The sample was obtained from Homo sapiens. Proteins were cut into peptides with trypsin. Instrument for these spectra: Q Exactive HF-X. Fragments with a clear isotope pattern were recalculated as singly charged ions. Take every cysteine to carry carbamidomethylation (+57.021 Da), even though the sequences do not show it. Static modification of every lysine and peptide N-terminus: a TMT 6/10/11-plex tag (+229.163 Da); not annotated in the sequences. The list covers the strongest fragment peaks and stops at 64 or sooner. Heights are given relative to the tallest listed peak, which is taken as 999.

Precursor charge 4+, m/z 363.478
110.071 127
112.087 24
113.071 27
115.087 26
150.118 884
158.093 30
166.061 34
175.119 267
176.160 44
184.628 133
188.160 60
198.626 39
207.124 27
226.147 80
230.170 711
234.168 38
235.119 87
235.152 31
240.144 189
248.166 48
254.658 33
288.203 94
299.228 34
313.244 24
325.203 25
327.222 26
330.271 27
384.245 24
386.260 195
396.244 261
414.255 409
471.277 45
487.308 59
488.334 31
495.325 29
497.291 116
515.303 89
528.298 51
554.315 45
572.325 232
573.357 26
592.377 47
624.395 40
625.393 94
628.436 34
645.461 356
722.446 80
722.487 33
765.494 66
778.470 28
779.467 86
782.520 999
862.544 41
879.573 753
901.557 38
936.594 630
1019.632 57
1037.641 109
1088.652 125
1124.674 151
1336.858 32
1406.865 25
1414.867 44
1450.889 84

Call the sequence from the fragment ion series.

Precursor record: m/z 363.478 | charge 4+ | neutral mass 1449.883 Da.

y series, read from the C-terminus, beginning at water plus a proton (19.018):
y1 175.119: +156.101 = R
y2 288.203: +113.084 = L/I
y3 645.461: +357.258 = K(+229.16)
y4 782.520: +137.059 = H
y5 879.573: +97.053 = P
y6 936.594: +57.021 = G
y7 1037.641: +101.047 = T
y8 1124.674: +87.033 = S
From the last y ion up to MH+: 326.22 = P with the terminal +229.16

In the b series, reading runs from the N-terminus and begins at a proton (1.007):
b1 327.222: +326.215 = P with the terminal +229.16
b2 414.255: +87.033 = S
b3 515.303: +101.048 = T
b4 572.325: +57.022 = G

With a calculated mass of 1449.882 Da, PSTGPHKLR is the matched peptide. The ladders do not distinguish L from I.

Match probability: 99%
Fragment assignments: 110.071 -> imm(H), 112.087 -> imm(R-NH3), 158.093 -> y1-NH3, 175.119 -> y1, 207.124 -> internal-PH-CO, 230.170 -> cleaved tag, 235.119 -> internal-PH, 288.203 -> y2, 299.228 -> a1, 327.222 -> b1, 386.260 -> a2, 396.244 -> b2-H2O, 414.255 -> b2, 487.308 -> a3, 495.325 -> internal-HK, 497.291 -> b3-H2O, 515.303 -> b3, 554.315 -> b4-H2O, 572.325 -> b4, 592.377 -> internal-PHK, 628.436 -> y3-NH3, 645.461 -> y3, 765.494 -> y4-NH3, 782.520 -> y4, 862.544 -> y5-NH3, 879.573 -> y5, 936.594 -> y6, 1019.632 -> y7-H2O, 1037.641 -> y7, 1124.674 -> y8, 1450.889 -> parent